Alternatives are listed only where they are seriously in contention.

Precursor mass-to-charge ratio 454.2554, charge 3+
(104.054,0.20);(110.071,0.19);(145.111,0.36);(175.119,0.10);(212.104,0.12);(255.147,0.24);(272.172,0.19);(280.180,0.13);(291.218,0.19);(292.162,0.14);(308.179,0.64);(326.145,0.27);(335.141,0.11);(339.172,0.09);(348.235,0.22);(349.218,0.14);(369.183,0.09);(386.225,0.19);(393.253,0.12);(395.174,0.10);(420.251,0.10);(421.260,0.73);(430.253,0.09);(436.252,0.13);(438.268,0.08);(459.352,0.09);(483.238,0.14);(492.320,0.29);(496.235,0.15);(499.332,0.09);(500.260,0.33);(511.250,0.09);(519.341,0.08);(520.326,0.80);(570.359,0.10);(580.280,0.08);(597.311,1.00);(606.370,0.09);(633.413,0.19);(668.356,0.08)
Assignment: [+144.1021]-YLVLMPNNPR
How sure: 99%
Next best: none found
Elemental formula: C59[13C]3H101N16[15N]O15S; Calculated mass: 1359.7455 Da; Intensity explained: 58%; Bond coverage: 7 of 9; Observed mass: 1359.744 Da; Stretches of unproven order: Y1-L2
Fragment assignments:
(104.054,0.20) Imm-M;(110.071,0.19) unknown;(145.111,0.36) cleaved tag;(175.119,0.10) y1;(212.104,0.12) int(PN);(255.147,0.24) y2-NH3;(272.172,0.19) y2;(280.180,0.13) a1;(291.218,0.19) unknown;(292.162,0.14) unknown;(308.179,0.64) unknown;(326.145,0.27) int(PNN);(335.141,0.11) unknown;(339.172,0.09) unknown;(348.235,0.22) unknown;(349.218,0.14) unknown;(369.183,0.09) y3-NH3;(386.225,0.19) unknown;(393.253,0.12) unknown;(395.174,0.10) unknown;(420.251,0.10) unknown;(421.260,0.73) b2;(430.253,0.09) unknown;(436.252,0.13) unknown;(438.268,0.08) unknown;(459.352,0.09) unknown;(483.238,0.14) y4-NH3;(492.320,0.29) unknown;(496.235,0.15) unknown;(499.332,0.09) unknown;(500.260,0.33) y4;(511.250,0.09) unknown;(519.341,0.08) unknown;(520.326,0.80) b3;(570.359,0.10) unknown;(580.280,0.08) y5-NH3;(597.311,1.00) y5;(606.370,0.09) unknown;(633.413,0.19) b4;(668.356,0.08) unknown

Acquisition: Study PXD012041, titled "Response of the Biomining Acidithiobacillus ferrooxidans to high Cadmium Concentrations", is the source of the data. The biological source of the sample is Acidithiobacillus ferrooxidans ATCC 53993. Sample conditions: strain: ATCC 53993; material: cells; itraq mix: control (114), adapted to 100 mM CdSO4 (115), 60 min shock in 75 mM CdSO4 (116). Peptides were generated by digestion with trypsin. Data acquired on TripleTOF 5600.